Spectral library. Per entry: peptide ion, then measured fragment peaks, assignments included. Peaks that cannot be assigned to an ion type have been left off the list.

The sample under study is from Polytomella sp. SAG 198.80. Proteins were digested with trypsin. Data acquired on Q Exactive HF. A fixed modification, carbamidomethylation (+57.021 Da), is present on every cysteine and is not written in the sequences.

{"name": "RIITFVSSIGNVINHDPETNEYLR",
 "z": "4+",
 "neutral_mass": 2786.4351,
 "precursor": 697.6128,
 "mz": [120.080, 271.139, 367.134, 400.243, 451.265, 466.312, 480.216, 484.321, 580.310, 603.395, 631.388, 637.289, 685.797, 702.463, 730.457, 742.337, 778.375, 795.395, 799.481, 817.495, 876.530, 885.917, 904.521, 942.454, 977.461, 985.975, 1003.470, 1021.487, 1029.486, 1136.516, 1188.663, 1273.571, 1387.617, 1500.703],
 "abundance": [2, 2, 2, 1, 2, 2, 2, 5, 2, 7, 36, 5, 2, 6, 13, 3, 2, 8, 7, 5, 6, 13, 20, 5, 5, 4, 8, 100, 5, 24, 3, 14, 23, 12],
 "ion": ["Imm-F", "int GNV", "int NHD", "b7-H2O^2+", "y3", "b4-H2O", "int INHD", "b4", "y4", "a5", "b5", "y10^2+", "y11-NH3^2+", "a6", "b6", "y12-NH3^2+", "y6-NH3", "y6", "b7-H2O", "b7", "a8", "y15^2+", "b8", "y16^2+", "y17-NH3^2+", "y17^2+", "y8-H2O", "y8", "y18^2+", "y9", "b11", "y10", "y11", "y12"]}
Confidence in the match: confident

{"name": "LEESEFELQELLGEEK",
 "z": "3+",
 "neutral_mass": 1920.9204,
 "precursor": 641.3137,
 "mz": [101.071, 102.055, 120.081, 129.102, 147.113, 171.113, 215.138, 217.081, 225.122, 227.173, 242.149, 243.134, 277.119, 387.190, 459.211, 462.218, 575.301, 588.252, 688.380, 817.423, 928.468, 1058.560],
 "abundance": [4, 6, 36, 16, 11, 6, 14, 4, 7, 7, 17, 15, 10, 16, 17, 43, 51, 23, 58, 100, 54, 53],
 "ion": ["Imm-Q", "Imm-E", "Imm-F", "y1-H2O", "y1", "int LG", "a2", "int ES", "b2-H2O", "int LL", "int LQ", "b2", "int EF", "y3-H2O", "b4", "y4", "y5", "b5", "y6", "y7", "y8-NH3", "y9"]}
Confidence in the match: confident